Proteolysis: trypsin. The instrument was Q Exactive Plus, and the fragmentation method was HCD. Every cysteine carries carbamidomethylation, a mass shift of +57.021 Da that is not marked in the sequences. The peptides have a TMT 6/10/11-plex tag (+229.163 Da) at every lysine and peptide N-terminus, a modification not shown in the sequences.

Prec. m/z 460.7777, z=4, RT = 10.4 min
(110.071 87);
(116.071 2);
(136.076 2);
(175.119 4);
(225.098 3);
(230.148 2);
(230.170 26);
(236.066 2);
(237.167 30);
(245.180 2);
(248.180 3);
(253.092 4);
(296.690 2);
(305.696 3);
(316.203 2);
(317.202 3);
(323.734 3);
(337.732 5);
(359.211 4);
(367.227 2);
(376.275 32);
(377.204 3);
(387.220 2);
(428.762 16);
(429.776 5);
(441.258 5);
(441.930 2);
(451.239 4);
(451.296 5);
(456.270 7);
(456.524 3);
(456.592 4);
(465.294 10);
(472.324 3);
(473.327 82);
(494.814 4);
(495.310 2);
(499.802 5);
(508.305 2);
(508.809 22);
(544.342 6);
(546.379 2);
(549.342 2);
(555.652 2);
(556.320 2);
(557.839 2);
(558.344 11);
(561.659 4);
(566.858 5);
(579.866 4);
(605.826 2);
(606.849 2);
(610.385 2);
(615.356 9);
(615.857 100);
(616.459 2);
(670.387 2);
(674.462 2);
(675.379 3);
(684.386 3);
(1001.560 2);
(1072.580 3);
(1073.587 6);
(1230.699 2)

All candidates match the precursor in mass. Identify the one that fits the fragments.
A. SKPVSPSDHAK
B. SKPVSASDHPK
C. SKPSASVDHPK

Chosen: C (SKPSASVDHPK). Count the b and y ions that match: 4 for A, 13 for B and 16 for C.

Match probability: 99%
Fragment annotation: 376.275 y1, 473.327 y2, 237.167 y2 2+, 610.385 y3, 305.696 y3 2+, 317.202 b1, 674.462 b2, 337.732 b2 2+, 429.776 b4 2+, 465.294 b5 2+, 508.809 b6 2+, 558.344 b7 2+, 1230.699 b8, 615.857 b8 2+, 684.386 b9 2+, 456.592 b9 3+, 499.802 b6-H2O 2+, 549.342 b7-H2O 2+, 606.849 b8-H2O 2+, 675.379 b9-H2O 2+, 456.524 precursor-NH3 4+, 225.098 int DH-CO, 253.092 int DH, 110.071 Imm-H, 230.170 whole tag